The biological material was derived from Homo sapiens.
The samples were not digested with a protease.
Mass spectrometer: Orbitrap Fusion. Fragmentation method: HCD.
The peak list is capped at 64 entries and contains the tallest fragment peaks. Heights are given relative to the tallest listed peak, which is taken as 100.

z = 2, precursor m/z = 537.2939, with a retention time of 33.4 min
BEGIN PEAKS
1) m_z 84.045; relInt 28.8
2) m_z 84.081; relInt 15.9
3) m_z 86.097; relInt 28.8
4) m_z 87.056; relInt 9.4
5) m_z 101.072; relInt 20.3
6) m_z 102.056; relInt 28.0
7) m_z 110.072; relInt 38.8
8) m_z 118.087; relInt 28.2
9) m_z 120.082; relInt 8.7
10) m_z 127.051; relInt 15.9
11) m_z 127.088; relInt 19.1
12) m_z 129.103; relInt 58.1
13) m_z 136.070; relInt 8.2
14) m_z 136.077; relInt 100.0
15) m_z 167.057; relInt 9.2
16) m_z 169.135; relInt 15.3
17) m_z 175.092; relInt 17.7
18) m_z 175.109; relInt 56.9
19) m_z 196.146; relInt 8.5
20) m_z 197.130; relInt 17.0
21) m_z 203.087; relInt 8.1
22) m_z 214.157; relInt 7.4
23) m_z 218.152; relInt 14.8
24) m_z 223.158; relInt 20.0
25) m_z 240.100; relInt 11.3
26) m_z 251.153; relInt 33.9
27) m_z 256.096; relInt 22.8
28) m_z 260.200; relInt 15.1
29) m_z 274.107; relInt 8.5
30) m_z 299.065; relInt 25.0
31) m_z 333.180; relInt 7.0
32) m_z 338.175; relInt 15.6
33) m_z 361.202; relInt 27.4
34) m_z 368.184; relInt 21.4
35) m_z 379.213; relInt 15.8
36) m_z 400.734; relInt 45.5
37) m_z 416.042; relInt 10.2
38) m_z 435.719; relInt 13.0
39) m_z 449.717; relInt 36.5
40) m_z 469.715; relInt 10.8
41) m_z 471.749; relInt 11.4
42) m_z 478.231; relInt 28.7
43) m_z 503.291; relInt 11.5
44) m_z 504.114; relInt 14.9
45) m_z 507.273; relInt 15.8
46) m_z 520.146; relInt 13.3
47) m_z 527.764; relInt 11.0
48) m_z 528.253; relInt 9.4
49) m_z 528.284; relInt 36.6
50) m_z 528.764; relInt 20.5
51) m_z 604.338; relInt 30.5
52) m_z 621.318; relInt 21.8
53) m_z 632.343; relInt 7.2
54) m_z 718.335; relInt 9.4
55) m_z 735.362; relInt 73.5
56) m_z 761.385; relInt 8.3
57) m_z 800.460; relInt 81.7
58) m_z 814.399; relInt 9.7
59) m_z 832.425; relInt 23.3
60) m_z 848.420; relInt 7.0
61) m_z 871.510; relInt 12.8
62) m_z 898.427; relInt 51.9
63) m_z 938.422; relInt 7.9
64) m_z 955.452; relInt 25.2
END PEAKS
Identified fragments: 84.05 -> imm(Q-NH3), 84.08 -> imm(K-NH3), 86.10 -> imm(L/I), 101.07 -> imm(Q), 175.09 -> a2, 203.09 -> b2, 260.20 -> y2, 471.75 -> b8(2+), 814.40 -> b7, 871.51 -> y7
Peptide call: AMQQQVQKL
Certainty: 80%
Not ruled out: n/a
Likely interfering peptide: HLQQNNYGV, 2+, precursor 536.76. Ions: 118.09 -> y1, 175.11 -> y2, 251.15 -> b2, 338.18 -> y3, 379.21 -> b3, 507.27 -> b4, 621.32 -> b5, 735.36 -> b6, 898.43 -> b7, 955.45 -> b8